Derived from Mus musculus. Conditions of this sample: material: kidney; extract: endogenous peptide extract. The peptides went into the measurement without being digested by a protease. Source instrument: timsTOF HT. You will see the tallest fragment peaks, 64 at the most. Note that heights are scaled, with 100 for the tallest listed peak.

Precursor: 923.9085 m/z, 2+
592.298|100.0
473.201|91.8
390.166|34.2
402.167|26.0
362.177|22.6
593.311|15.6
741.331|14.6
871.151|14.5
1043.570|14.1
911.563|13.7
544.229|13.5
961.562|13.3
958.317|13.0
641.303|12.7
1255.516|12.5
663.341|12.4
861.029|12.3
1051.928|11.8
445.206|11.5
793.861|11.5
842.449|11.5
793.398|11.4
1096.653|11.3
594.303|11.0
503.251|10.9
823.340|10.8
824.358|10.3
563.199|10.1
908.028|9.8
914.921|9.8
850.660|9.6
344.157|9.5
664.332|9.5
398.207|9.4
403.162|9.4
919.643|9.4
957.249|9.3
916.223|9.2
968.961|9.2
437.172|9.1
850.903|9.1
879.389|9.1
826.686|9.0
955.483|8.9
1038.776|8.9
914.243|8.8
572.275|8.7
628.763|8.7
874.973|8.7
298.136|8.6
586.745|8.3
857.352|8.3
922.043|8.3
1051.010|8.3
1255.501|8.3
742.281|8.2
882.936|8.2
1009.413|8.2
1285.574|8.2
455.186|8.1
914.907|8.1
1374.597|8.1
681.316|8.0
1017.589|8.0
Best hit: SAADGAPAGDGQGEAPEYLA
Estimated probability: 0.60
Matched peaks:
592.298|100.0 <y5>
473.201|91.8 <b6>
390.166|34.2 <int. PEY>
402.167|26.0 <b5>
362.177|22.6 <none>
593.311|15.6 <none>
741.331|14.6 <none>
871.151|14.5 <none>
1043.570|14.1 <none>
911.563|13.7 <none>
544.229|13.5 <none>
961.562|13.3 <none>
958.317|13.0 <none>
641.303|12.7 <none>
1255.516|12.5 <b15>
663.341|12.4 <y6>
861.029|12.3 <none>
1051.928|11.8 <none>
445.206|11.5 <a6>
793.861|11.5 <none>
842.449|11.5 <none>
793.398|11.4 <none>
1096.653|11.3 <none>
594.303|11.0 <none>
503.251|10.9 <int. PEYL>
823.340|10.8 <none>
824.358|10.3 <none>
563.199|10.1 <none>
908.028|9.8 <none>
914.921|9.8 <none>
850.660|9.6 <none>
344.157|9.5 <none>
664.332|9.5 <none>
398.207|9.4 <none>
403.162|9.4 <none>
919.643|9.4 <none>
957.249|9.3 <none>
916.223|9.2 <none>
968.961|9.2 <none>
437.172|9.1 <none>
850.903|9.1 <none>
879.389|9.1 <none>
826.686|9.0 <none>
955.483|8.9 <none>
1038.776|8.9 <none>
914.243|8.8 <none>
572.275|8.7 <none>
628.763|8.7 <none>
874.973|8.7 <none>
298.136|8.6 <none>
586.745|8.3 <none>
857.352|8.3 <none>
922.043|8.3 <none>
1051.010|8.3 <none>
1255.501|8.3 <none>
742.281|8.2 <none>
882.936|8.2 <none>
1009.413|8.2 <none>
1285.574|8.2 <none>
455.186|8.1 <b6-H2O>
914.907|8.1 <p-H2O^2+>
1374.597|8.1 <y14>
681.316|8.0 <none>
1017.589|8.0 <none>